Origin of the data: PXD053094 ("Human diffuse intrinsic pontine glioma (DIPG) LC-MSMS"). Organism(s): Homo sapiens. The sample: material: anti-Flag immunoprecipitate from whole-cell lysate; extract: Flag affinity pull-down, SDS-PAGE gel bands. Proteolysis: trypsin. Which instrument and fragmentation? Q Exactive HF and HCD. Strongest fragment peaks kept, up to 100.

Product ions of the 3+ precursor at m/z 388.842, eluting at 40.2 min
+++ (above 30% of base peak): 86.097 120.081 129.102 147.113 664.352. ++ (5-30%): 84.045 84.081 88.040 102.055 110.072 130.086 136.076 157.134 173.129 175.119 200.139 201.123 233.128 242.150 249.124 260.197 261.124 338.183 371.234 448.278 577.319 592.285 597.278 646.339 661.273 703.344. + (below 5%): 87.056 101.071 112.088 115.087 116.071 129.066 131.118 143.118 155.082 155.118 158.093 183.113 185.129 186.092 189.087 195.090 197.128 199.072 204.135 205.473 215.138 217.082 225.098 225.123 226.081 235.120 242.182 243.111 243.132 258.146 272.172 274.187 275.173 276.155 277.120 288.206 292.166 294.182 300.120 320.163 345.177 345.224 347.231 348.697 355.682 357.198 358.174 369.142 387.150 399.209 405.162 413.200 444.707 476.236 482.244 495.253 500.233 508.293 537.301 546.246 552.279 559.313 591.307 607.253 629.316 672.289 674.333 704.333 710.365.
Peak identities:
- y1, 175.119
- y3, 399.209
- y4, 546.246
- y5, 661.273
- y7^2+, 444.707
- b2, 277.120
- y1-NH3, 158.093
- y4-CH4SO, 482.244
- y5-CH4SO, 597.278
- a2, 249.124
- imm(E-H2O), 84.045
- imm(L/I), 86.097
- imm(N), 87.056
- imm(D), 88.040
- imm(E), 102.055
- imm(H), 110.072
- imm(R-NH3), 112.088
- imm(F), 120.081
Best candidate: FENLDM[Oxidation]SHR
ID confidence: 0.98
Modifications: oxidation on M6
Molecular formula: C48H73N15O17S
Theoretical neutral mass: 1163.5030 Da
Matched intensity: 33%
Cleavages seen: 5 of 8
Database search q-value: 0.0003
Precursor neutral mass: 1163.504 Da